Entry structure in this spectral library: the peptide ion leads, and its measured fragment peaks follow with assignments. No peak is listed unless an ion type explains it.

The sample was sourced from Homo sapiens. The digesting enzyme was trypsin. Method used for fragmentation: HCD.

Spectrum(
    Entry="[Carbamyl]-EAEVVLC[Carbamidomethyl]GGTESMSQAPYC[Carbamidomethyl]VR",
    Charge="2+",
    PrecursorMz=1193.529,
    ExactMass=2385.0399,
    ions={173.056: (11, "b1"), 175.119: (31, "y1"), 300.157: (13, "int(AEV)"), 373.136: (100, "b3"), 434.220: (16, "y3"), 444.212: (13, "a4"), 472.203: (96, "b4"), 571.273: (48, "b5"), 694.334: (66, "y5"), 765.376: (29, "y6"), 980.475: (14, "y8"), 1111.507: (14, "y9"), 1198.552: (28, "y10"), 1327.590: (13, "y11"), 1542.672: (33, "y14"), 1702.691: (40, "y15"), 1815.783: (41, "y16")}
)
Reliability: very high, 99%